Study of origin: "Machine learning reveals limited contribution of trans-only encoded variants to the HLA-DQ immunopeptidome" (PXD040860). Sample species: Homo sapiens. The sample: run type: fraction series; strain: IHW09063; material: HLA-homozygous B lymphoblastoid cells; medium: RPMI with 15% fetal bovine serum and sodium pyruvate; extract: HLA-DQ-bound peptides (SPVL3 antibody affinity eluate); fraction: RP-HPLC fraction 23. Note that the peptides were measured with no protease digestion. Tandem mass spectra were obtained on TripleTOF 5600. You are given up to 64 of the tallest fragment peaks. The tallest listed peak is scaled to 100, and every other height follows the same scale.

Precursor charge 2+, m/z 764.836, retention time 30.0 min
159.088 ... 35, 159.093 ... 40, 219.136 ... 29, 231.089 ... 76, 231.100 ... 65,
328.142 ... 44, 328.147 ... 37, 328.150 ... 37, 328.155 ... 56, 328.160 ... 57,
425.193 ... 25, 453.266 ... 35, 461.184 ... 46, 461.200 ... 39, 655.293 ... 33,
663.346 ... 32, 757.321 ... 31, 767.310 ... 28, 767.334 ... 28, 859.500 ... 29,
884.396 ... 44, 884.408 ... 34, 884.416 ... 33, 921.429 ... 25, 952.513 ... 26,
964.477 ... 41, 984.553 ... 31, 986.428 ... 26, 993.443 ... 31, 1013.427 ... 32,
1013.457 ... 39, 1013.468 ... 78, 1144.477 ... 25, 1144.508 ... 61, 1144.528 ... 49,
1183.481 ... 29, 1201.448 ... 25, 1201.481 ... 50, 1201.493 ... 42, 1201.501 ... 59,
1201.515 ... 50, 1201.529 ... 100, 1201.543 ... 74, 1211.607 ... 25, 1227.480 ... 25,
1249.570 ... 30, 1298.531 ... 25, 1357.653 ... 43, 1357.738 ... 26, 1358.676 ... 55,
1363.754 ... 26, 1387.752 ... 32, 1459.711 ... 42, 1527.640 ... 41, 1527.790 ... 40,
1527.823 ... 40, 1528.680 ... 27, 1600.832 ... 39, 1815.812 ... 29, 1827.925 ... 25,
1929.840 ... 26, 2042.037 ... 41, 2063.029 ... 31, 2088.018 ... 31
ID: SSWWTHVEMGPPD
ID confidence: strong
Modifications: none; Theoretical neutral mass: 1527.6453 Da; Matched intensity: 15%; Cleavages seen: 5 of 12; Source protein: Aspartate aminotransferase, mitochondrial (GOT2, P00505); Taxon: Homo sapiens; Order not shown by the fragments: S1-V7, P12-D13
Assignments:
159.088 ... 35 = none, 159.093 ... 40 = Imm-W, 219.136 ... 29 = none, 231.089 ... 76 = none, 231.100 ... 65 = y2,
328.142 ... 44 = none, 328.147 ... 37 = none, 328.150 ... 37 = y3, 328.155 ... 56 = none, 328.160 ... 57 = none,
425.193 ... 25 = none, 453.266 ... 35 = none, 461.184 ... 46 = none, 461.200 ... 39 = none, 655.293 ... 33 = none,
663.346 ... 32 = none, 757.321 ... 31 = none, 767.310 ... 28 = none, 767.334 ... 28 = b6-H2O, 859.500 ... 29 = none,
884.396 ... 44 = none, 884.408 ... 34 = b7, 884.416 ... 33 = none, 921.429 ... 25 = none, 952.513 ... 26 = none,
964.477 ... 41 = none, 984.553 ... 31 = none, 986.428 ... 26 = none, 993.443 ... 31 = none, 1013.427 ... 32 = none,
1013.457 ... 39 = b8, 1013.468 ... 78 = none, 1144.477 ... 25 = b9, 1144.508 ... 61 = none, 1144.528 ... 49 = none,
1183.481 ... 29 = b10-H2O, 1201.448 ... 25 = none, 1201.481 ... 50 = none, 1201.493 ... 42 = none, 1201.501 ... 59 = none,
1201.515 ... 50 = b10, 1201.529 ... 100 = none, 1201.543 ... 74 = none, 1211.607 ... 25 = none, 1227.480 ... 25 = none,
1249.570 ... 30 = none, 1298.531 ... 25 = b11, 1357.653 ... 43 = none, 1357.738 ... 26 = none, 1358.676 ... 55 = none,
1363.754 ... 26 = none, 1387.752 ... 32 = none, 1459.711 ... 42 = none, 1527.640 ... 41 = none, 1527.790 ... 40 = none,
1527.823 ... 40 = none, 1528.680 ... 27 = none, 1600.832 ... 39 = none, 1815.812 ... 29 = none, 1827.925 ... 25 = none,
1929.840 ... 26 = none, 2042.037 ... 41 = none, 2063.029 ... 31 = none, 2088.018 ... 31 = none